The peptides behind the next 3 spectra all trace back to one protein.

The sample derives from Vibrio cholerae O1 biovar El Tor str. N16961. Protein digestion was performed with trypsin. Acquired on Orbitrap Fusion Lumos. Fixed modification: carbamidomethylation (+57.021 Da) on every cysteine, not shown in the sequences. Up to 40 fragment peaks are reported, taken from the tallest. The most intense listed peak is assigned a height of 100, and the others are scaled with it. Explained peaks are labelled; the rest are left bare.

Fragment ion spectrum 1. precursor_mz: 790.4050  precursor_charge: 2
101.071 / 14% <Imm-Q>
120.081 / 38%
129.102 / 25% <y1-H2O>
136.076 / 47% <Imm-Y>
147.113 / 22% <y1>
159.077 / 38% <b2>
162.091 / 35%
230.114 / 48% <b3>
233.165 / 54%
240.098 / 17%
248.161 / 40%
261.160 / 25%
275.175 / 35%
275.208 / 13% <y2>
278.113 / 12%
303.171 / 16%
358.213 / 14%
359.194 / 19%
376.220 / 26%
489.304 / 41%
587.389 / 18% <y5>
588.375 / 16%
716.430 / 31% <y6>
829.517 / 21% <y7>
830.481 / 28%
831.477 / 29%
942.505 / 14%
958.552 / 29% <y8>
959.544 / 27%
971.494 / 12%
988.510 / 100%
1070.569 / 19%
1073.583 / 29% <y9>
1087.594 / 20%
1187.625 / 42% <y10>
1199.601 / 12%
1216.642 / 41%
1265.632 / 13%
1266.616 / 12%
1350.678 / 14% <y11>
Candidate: TGAYNDEIEAQLKK 99%

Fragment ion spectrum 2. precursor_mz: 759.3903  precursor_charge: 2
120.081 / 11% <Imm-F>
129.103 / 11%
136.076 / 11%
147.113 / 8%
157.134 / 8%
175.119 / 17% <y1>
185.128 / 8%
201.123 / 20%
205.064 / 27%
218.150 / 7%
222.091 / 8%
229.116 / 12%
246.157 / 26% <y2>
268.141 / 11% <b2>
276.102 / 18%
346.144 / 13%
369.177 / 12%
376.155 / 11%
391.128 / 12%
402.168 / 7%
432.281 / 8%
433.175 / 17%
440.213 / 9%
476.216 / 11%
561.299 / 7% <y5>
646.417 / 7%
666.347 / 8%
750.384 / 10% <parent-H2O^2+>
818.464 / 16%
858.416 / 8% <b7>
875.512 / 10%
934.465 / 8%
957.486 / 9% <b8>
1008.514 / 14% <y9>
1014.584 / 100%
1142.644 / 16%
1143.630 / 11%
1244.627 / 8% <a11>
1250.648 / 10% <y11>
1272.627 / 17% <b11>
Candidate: (pyro)-QRIESFNVVSEAR 90%
Another precursor seems to contribute: DIM(ox)GAPVGDTLTLAK/2 at m/z 759.40, with 147.113: y1 | 218.150: y2 | 376.155: b3 | 432.281: y4 | 433.175: b4 | 646.417: y6 | 818.464: y8 | 1014.584: y10 | 1142.644: y12

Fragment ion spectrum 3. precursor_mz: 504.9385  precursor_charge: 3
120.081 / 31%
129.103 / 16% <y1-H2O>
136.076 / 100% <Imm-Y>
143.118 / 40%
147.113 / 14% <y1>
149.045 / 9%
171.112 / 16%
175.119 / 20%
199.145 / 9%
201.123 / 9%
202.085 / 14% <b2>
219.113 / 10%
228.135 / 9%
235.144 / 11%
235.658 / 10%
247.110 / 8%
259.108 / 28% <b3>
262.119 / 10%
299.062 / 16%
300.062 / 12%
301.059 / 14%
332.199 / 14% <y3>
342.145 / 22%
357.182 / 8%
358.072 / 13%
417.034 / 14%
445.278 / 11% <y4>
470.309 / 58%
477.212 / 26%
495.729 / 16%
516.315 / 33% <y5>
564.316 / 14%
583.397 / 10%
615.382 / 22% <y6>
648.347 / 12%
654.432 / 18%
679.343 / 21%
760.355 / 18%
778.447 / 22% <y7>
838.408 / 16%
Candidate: NSGIYSIYVAIGQK 99%

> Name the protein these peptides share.
ATP synthase subunit alpha (atpA, Q9KNH3).

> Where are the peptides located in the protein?
QRIESFNVVSEAR (14-26), NSGIYSIYVAIGQK (188-201), TGAYNDEIEAQLKK (489-502).

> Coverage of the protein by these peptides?
A total of 41 of 513 residues (8%).